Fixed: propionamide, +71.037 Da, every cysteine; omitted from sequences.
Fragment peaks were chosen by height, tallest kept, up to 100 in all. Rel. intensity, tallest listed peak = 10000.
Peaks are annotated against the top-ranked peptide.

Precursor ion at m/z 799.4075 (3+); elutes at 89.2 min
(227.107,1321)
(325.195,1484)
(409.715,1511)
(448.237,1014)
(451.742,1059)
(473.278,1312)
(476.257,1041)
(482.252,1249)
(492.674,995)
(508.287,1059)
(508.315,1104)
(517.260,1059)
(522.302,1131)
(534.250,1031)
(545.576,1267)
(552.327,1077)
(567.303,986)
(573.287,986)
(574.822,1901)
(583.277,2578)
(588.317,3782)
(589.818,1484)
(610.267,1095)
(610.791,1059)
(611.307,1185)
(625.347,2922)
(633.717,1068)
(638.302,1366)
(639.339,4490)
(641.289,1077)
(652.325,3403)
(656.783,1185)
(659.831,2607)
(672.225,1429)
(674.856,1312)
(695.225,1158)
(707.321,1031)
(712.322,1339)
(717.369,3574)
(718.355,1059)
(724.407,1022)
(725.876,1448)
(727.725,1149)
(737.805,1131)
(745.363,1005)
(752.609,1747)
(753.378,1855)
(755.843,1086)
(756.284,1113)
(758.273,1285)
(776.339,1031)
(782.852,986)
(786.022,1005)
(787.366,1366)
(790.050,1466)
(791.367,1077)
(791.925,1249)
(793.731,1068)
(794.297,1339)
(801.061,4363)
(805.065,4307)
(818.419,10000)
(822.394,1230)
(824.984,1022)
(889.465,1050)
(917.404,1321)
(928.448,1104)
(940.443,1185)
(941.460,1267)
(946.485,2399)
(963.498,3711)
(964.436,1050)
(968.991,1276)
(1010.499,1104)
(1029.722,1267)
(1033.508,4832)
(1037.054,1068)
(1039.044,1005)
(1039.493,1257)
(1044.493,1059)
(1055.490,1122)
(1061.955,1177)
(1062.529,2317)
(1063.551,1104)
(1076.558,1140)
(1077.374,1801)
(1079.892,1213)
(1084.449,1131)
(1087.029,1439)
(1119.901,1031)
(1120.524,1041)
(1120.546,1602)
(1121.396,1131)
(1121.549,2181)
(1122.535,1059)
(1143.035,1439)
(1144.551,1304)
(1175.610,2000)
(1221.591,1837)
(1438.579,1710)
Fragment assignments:
818.42,y7+
409.72,y7++
889.47,y8+
946.49,y9+
1033.51,y10+
517.26,y10++
1120.55,y11+
1221.59,y12+
611.31,y12++
625.35,b5+
1062.53,b9+
1175.61,b10+
588.32,b10++
725.88,b13++
717.37,b13-NH3++
745.36,b14-H2O++
1039.49,b19-H2O++
793.73,p-NH3+++
1121.55,y11+ M+1
Plausible peptides:
1) LLHNFPPDQLTSSGAPFWSGPK (90%)
Chemical formula: C112H162N28O31
Calculated mass: 2395.1961 Da
Error: +1.9 ppm
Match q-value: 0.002
Source protein: Ubiquitin-like modifier-activating enzyme 1 (UBA1, P22314)
Location: 725-746
Species: Homo sapiens
Precursor neutral mass: 2395.201 Da
Order not shown by the fragments: L1-F5, P6-Q9, P16-K22

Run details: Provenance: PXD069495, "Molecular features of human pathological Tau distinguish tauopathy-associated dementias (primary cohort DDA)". Organism of origin: Homo sapiens. Cortex homogenised, sarkosyl-insoluble fraction isolated by ultracentrifugation, FASP trypsin digestion with acrylamide alkylation, C18 desalting; nanoElute C18 90 min gradient on timsTOF Pro in DDA-PASEF mode. Recorded for this sample: material: cerebral cortex; clinical group: Alzheimer disease; extract: sarkosyl-insoluble fraction. The protease used was trypsin. Instrument of acquisition: timsTOF Pro.